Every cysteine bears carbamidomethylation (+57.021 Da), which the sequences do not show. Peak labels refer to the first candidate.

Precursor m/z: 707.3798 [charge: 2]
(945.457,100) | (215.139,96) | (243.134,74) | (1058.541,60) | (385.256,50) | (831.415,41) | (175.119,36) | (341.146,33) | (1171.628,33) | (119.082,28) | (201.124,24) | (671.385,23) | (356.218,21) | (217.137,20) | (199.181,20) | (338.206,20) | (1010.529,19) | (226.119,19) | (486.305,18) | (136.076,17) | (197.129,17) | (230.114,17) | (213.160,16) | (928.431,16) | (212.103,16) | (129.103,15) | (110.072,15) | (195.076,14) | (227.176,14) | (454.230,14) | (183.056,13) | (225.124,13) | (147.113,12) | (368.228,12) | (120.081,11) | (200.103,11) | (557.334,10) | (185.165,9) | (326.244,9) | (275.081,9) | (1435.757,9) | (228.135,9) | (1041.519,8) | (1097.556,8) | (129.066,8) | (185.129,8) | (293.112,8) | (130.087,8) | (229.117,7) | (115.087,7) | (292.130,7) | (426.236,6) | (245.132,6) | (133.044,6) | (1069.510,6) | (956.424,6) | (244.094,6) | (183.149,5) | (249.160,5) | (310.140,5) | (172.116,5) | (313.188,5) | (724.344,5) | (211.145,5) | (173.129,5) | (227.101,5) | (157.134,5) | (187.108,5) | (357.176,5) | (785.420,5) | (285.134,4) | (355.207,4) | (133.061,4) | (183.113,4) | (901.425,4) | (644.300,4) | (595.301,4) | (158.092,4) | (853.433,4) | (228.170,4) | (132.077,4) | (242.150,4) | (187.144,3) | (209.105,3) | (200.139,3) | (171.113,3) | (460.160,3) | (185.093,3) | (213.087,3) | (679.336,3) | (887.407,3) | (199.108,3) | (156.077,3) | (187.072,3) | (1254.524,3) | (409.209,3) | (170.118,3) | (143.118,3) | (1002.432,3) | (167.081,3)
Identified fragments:
175.119 → y1 +R
385.256 → y3 +PI
486.305 → y4 +T
671.385 → y6 +NA
831.415 → y7 +C
945.457 → y8 +N
1058.541 → y9 +L
1171.628 → y10 +L
243.134 → b2 +EI
356.218 → b3 +L
158.092 → y1-NH3
368.228 → y3-NH3
928.431 → y8-NH3
1041.519 → y9-NH3
225.124 → b2-H2O
338.206 → b3-H2O
215.139 → a2
171.113 → internal-TP-CO
183.149 → internal-PI-CO
199.108 → internal-TP
199.181 → internal-IL-CO
200.139 → internal-LN-CO
211.145 → internal-PI
227.176 → internal-IL
228.135 → internal-LN
275.081 → internal-NC
460.160 → internal-NCNA
133.044 → imm. C(cam)
Candidate: EILLNCNATPIR [0.99]
Monoisotopic mass: 1412.7446 Da
Precursor mass error: +0.3 ppm
Explained intensity: 54%
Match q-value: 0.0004
Measured neutral mass: 1412.745 Da

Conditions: Organisms in this study: Spodoptera frugiperda and Trichoplusia ni. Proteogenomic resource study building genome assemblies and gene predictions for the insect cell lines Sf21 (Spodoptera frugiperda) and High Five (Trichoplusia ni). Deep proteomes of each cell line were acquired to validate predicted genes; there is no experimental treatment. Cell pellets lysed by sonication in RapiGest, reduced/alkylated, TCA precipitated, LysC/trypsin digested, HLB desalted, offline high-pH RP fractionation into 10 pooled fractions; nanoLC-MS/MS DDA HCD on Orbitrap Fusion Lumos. Sample details: strain: Sf21; material: cells; extract: tryptic peptides, high pH reversed-phase prefractionated; method: MaxQuant Andromeda peak list, HCD FTMS. Proteins were digested with trypsin. The peak lists were processed by MaxQuant, which moves fragments of known charge to their 1+ m/z.